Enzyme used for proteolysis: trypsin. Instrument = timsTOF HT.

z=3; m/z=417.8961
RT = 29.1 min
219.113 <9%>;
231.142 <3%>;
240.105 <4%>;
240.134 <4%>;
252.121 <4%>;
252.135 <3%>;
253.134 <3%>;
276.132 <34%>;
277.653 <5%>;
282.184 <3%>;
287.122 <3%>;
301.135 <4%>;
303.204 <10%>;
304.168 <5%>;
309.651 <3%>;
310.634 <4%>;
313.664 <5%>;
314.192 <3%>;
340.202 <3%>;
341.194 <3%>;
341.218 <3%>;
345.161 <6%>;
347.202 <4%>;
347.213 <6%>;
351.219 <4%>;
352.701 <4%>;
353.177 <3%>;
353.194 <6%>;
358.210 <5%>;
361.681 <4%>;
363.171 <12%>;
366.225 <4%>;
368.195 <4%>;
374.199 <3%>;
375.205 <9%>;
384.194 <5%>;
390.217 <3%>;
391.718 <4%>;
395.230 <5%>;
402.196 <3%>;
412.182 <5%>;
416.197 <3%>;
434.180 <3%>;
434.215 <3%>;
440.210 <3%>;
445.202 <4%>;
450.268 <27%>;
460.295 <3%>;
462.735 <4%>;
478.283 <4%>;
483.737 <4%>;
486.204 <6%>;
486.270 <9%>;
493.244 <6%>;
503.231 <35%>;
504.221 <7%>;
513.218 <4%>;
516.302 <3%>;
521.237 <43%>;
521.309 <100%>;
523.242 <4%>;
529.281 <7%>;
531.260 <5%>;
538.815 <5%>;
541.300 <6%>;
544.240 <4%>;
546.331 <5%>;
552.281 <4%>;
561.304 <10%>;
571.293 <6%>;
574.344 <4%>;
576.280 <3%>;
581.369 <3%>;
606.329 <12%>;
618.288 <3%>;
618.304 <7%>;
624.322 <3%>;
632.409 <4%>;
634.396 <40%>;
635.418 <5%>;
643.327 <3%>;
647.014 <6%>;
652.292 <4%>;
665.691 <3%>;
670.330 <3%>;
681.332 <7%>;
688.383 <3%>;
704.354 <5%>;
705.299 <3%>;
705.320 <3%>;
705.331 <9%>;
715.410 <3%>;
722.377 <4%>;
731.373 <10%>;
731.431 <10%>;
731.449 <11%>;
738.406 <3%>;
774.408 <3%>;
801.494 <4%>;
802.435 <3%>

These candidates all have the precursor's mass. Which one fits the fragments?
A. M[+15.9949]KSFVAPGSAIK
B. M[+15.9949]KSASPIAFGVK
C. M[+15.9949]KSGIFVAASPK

It's B: M[+15.9949]KSASPIAFGVK. Matched b and y fragment ions: 1 for A, 12 for B and 2 for C.

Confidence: 99%
Peaks accounted for: internal-AF at 219.113, b5-H2O^2 at 252.121, internal-PIA at 282.184, b6-NH3^2 at 301.135, y3 at 303.204, internal-FGV at 304.168, b6^2 at 309.651, b3-H2O at 345.161, b3 at 363.171, y7^2 at 366.225, internal-AFGV at 375.205, b4-H2O at 416.197, b4 at 434.215, y4 at 450.268, internal-PIAFG at 486.270, a5 at 493.244, b5-H2O at 503.231, b5-NH3 at 504.221, b5 at 521.237, y5 at 521.309, b6 at 618.288, y6 at 634.396, b7 at 731.373, y7 at 731.449